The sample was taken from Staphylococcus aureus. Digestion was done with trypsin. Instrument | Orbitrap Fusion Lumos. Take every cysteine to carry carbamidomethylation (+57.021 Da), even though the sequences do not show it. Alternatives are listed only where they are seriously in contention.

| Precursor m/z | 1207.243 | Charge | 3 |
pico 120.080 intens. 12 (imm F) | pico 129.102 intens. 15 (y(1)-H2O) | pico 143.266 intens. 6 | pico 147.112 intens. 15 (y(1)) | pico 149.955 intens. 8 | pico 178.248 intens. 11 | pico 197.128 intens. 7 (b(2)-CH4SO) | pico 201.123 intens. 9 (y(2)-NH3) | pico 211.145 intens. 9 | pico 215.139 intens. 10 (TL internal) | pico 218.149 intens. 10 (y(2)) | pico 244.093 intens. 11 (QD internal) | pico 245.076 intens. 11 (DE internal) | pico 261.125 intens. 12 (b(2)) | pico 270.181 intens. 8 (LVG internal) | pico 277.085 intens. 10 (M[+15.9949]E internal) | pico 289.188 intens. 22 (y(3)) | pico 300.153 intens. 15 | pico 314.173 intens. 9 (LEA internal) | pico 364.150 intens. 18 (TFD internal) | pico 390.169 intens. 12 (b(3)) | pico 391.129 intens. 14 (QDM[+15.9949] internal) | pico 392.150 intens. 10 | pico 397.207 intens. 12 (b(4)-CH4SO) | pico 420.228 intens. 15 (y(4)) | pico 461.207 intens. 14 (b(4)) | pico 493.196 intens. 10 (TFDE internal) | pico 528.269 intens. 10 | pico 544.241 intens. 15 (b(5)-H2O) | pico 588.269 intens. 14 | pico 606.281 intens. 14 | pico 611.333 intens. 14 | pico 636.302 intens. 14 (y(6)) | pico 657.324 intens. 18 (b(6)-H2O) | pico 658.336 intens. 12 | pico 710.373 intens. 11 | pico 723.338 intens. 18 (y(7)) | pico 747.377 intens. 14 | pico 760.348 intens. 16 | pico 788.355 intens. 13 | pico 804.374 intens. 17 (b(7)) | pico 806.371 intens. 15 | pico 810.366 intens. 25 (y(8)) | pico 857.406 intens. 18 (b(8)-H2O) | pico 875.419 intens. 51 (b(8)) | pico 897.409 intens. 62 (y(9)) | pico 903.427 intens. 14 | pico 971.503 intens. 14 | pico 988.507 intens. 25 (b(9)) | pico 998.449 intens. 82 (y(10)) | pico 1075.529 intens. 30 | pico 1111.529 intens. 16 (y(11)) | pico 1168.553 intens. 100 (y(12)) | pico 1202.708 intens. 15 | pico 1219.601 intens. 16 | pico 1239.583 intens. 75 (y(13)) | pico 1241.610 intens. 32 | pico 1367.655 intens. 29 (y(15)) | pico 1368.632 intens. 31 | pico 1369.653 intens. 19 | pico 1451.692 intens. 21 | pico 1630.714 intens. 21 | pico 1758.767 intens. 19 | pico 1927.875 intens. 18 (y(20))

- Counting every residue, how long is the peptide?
  Residues: 35.

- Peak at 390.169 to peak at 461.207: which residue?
  Observed difference: 71.038. Matching residue: alanine (A). Residue mass: 71.037.

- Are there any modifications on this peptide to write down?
  Yes, it carries oxidation on M2 and oxidation on M20.

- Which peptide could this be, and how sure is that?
  LM[+15.9949]EATLEAITFDELVGIQDM[+15.9949]GAAGLTSSSSEMAAK [confident]

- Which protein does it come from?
  Phosphoribosylformylglycinamidine synthase subunit PurL (purL, P65900), residues 255 to 289.

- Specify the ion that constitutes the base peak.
  The peak at m/z 1168.553 is y(12): the last 12 residues (GLTSSSSEMAAK), charge 1+.

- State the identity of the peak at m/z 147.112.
  The annotation at m/z 147.112 is y(1), which stands for the last residue (K), charge 1+.

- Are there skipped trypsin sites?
  Missed cleavages: none.